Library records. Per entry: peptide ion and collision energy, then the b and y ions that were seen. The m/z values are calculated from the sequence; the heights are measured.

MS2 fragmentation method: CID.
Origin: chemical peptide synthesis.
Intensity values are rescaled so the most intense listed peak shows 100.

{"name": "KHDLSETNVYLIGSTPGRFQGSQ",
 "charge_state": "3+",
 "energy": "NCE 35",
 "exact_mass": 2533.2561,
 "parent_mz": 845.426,
 "peak_list": [[1658.838, 2, "b15"], [1470.759, 2, "b13"], [1413.737, 4, "b12"], [1300.653, 4, "b11"], [1234.617, 4, "y12"], [1203.588, 35, "y22++"], [1194.601, 88, "b22++"], [1187.569, 9, "b10"], [1151.085, 5, "b21++"], [1135.058, 11, "y21++"], [1122.574, 59, "b20++"], [1121.533, 29, "y11"], [1077.545, 4, "y20++"], [1064.512, 15, "y10"], [1058.545, 21, "b19++"], [1024.506, 5, "b9"], [985.010, 25, "b18++"], [977.480, 20, "y9"], [912.966, 4, "y17++"], [906.960, 7, "b17++"], [878.449, 12, "b16++"], [876.432, 100, "y8"], [862.442, 1, "y16++"], [829.923, 73, "b15++"], [805.420, 6, "y15++"], [779.379, 20, "y7"], [755.886, 5, "y14++"], [735.883, 27, "b13++"], [722.358, 8, "y6"], [710.347, 3, "b6"], [707.372, 61, "b12++"], [674.354, 3, "y13++"], [650.830, 29, "b11++"], [617.812, 3, "y12++"], [594.288, 6, "b10++"], [581.304, 2, "b5"], [566.257, 5, "y5"], [561.270, 5, "y11++"], [532.760, 2, "y10++"], [512.757, 3, "b9++"], [494.272, 2, "b4"], [489.244, 4, "y9++"], [438.720, 11, "y8++"], [419.188, 3, "y4"], [381.188, 1, "b3"], [355.677, 2, "b6++"], [291.130, 2, "y3"]]}

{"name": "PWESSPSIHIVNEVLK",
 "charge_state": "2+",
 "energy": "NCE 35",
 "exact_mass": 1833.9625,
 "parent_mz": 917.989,
 "peak_list": [[1688.864, 3, "b15"], [1575.780, 8, "b14"], [1551.838, 13, "y14"], [1476.712, 6, "b13"], [1422.795, 25, "y13"], [1347.669, 4, "b12"], [1335.763, 16, "y12"], [1248.731, 100, "y11"], [1233.626, 16, "b11"], [1151.678, 6, "y10"], [1134.558, 18, "b10"], [1064.646, 7, "y9"], [1021.474, 11, "b9"], [951.562, 41, "y8"], [884.415, 6, "b8"], [869.462, 21, "y15++"], [844.936, 6, "b15++"], [814.503, 14, "y7"], [788.394, 15, "b14++"], [776.422, 24, "y14++"], [771.331, 3, "b7"], [738.859, 16, "b13++"], [711.901, 3, "y13++"], [701.419, 21, "y6"], [684.299, 2, "b6"], [674.338, 3, "b12++"], [668.385, 3, "y12++"], [624.869, 6, "y11++"], [617.317, 1, "b11++"], [602.351, 13, "y5"], [587.246, 10, "b5"], [567.783, 2, "b10++"], [511.241, 1, "b9++"], [500.214, 6, "b4"], [488.308, 2, "y4"], [413.182, 20, "b3"], [359.265, 4, "y3"], [284.139, 12, "b2"]]}

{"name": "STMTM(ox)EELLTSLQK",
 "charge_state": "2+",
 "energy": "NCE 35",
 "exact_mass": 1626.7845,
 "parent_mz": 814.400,
 "peak_list": [[1481.686, 11, "b13"], [1439.712, 2, "y12"], [1353.628, 4, "b12"], [1308.672, 11, "y11"], [1240.544, 6, "b11"], [1207.624, 12, "y10"], [1153.512, 35, "b10"], [1060.589, 40, "y9"], [1052.464, 32, "b9"], [939.380, 24, "b8"], [931.546, 28, "y8"], [826.296, 4, "b7"], [802.503, 29, "y7"], [770.883, 11, "y13++"], [720.360, 40, "y12++"], [697.253, 11, "b6"], [689.419, 55, "y6"], [654.839, 8, "y11++"], [604.316, 2, "y10++"], [576.335, 100, "y5"], [568.211, 6, "b5"], [530.798, 1, "y9++"], [475.287, 81, "y4"], [421.175, 2, "b4"], [388.255, 15, "y3"], [275.171, 6, "y2"]]}

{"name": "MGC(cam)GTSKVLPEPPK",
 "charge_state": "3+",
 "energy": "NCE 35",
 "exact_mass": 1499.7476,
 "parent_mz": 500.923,
 "peak_list": [[934.448, 8, "b9"], [821.364, 14, "b8"], [779.466, 3, "y7"], [722.296, 6, "b7"], [685.361, 100, "y13++"], [680.398, 8, "y6"], [677.828, 2, "b13++"], [656.850, 29, "y12++"], [629.302, 1, "b12++"], [594.201, 2, "b6"], [580.776, 6, "b11++"], [576.835, 17, "y11++"], [567.314, 98, "y5"], [548.324, 2, "y10++"], [507.169, 1, "b5"], [470.261, 2, "y4"], [467.728, 36, "b9++"], [454.284, 17, "y8++"], [411.186, 11, "b8++"], [361.652, 2, "b7++"], [349.100, 5, "b3"], [341.218, 28, "y3"], [284.160, 23, "y5++"], [244.166, 1, "y2"], [189.069, 4, "b2"]]}

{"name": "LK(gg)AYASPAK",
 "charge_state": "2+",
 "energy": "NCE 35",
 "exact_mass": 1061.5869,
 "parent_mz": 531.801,
 "peak_list": [[949.510, 3, "y8"], [916.489, 6, "b8"], [748.399, 9, "b6"], [707.372, 100, "y7"], [661.367, 7, "b5"], [636.335, 22, "y6"], [590.330, 4, "b4"], [475.259, 23, "y8++"], [473.272, 10, "y5"], [458.748, 2, "b8++"], [427.266, 12, "b3"], [402.235, 12, "y4"], [356.229, 17, "b2"], [315.203, 12, "y3"], [218.150, 1, "y2"]]}

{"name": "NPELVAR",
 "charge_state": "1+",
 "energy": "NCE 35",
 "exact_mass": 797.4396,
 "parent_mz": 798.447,
 "peak_list": [[684.404, 44, "y6"], [624.335, 38, "b6"], [587.351, 60, "y5"], [553.298, 34, "b5"], [458.309, 100, "y4"], [454.230, 56, "b4"], [345.224, 18, "y3"], [341.146, 25, "b3"], [246.156, 5, "y2"]]}

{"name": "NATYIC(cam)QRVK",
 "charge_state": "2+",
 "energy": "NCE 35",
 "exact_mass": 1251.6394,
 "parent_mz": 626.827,
 "peak_list": [[1106.541, 19, "b9"], [1067.567, 29, "y8"], [1007.473, 13, "b8"], [966.519, 60, "y7"], [803.456, 64, "y6"], [723.313, 3, "b6"], [690.372, 97, "y5"], [569.805, 26, "y9++"], [563.282, 11, "b5"], [553.774, 3, "b9++"], [534.287, 100, "y8++"], [530.341, 20, "y4"], [504.240, 6, "b8++"], [483.763, 20, "y7++"], [450.198, 6, "b4"], [402.282, 22, "y3"], [345.689, 1, "y5++"], [287.135, 9, "b3"], [246.181, 5, "y2"], [186.087, 9, "b2"]]}

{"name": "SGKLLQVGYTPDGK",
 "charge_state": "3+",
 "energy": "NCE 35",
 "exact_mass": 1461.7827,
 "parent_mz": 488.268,
 "peak_list": [[946.536, 2, "b9"], [836.415, 30, "y8"], [783.472, 12, "b8"], [737.346, 100, "y7"], [726.451, 28, "b7"], [688.383, 1, "y13++"], [680.325, 59, "y6"], [659.872, 2, "y12++"], [658.846, 2, "b13++"], [630.335, 7, "b12++"], [627.382, 69, "b6"], [539.282, 2, "y10++"], [524.295, 20, "b10++"], [517.262, 40, "y5"], [499.324, 13, "b5"], [482.740, 21, "y9++"], [473.771, 39, "b9++"], [418.711, 43, "y8++"], [416.214, 33, "y4"], [392.240, 62, "b8++"], [386.240, 2, "b4"], [369.177, 13, "y7++"], [363.729, 69, "b7++"], [340.666, 21, "y6++"], [314.195, 46, "b6++"], [273.156, 11, "b3"], [259.134, 4, "y5++"], [250.166, 3, "b5++"], [204.134, 8, "y2"], [193.624, 2, "b4++"]]}

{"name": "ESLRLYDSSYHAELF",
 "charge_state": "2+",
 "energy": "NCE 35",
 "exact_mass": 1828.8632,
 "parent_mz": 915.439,
 "peak_list": [[1422.665, 2, "b12"], [1351.628, 6, "b11"], [1214.569, 18, "b10"], [1068.463, 3, "y9"], [1051.505, 4, "b9"], [964.473, 2, "b8"], [953.436, 13, "y8"], [877.441, 27, "b7"], [866.404, 3, "y7"], [850.918, 6, "y14++"], [832.899, 90, "b14++"], [807.402, 2, "y13++"], [779.372, 2, "y6"], [776.357, 100, "b13++"], [762.414, 12, "b6"], [750.859, 5, "y12++"], [711.836, 25, "b12++"], [676.318, 15, "b11++"], [616.309, 5, "y5"], [599.351, 1, "b5"]]}

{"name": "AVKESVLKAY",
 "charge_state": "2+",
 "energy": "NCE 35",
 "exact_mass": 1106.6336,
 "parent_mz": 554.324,
 "peak_list": [[937.535, 19, "y8"], [926.567, 8, "b9"], [855.530, 45, "b8"], [809.440, 44, "y7"], [727.435, 46, "b7"], [680.398, 38, "y6"], [614.351, 15, "b6"], [593.366, 8, "y5"], [518.805, 13, "y9++"], [515.282, 9, "b5"], [494.297, 18, "y4"], [469.271, 100, "y8++"], [463.787, 80, "b9++"], [428.250, 35, "b4"], [405.224, 9, "y7++"], [381.213, 26, "y3"], [364.221, 2, "b7++"], [299.208, 5, "b3"], [258.145, 2, "b5++"], [253.118, 23, "y2"], [182.081, 11, "y1"], [171.113, 3, "b2"]]}

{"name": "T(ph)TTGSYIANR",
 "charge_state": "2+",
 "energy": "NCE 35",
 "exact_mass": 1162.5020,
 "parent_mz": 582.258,
 "peak_list": [[989.398, 23, "b9"], [881.448, 48, "y8"], [875.355, 13, "b8"], [804.318, 39, "b7"], [780.400, 64, "y7"], [723.378, 35, "y6"], [691.233, 16, "b6"], [636.346, 57, "y5"], [528.170, 59, "b5"], [491.751, 8, "y9++"], [473.283, 100, "y4"], [441.138, 51, "b4"], [384.117, 23, "b3"], [362.193, 3, "y6++"], [360.199, 91, "y3"], [318.677, 2, "y5++"], [289.162, 46, "y2"], [283.069, 30, "b2"], [175.119, 21, "y1"]]}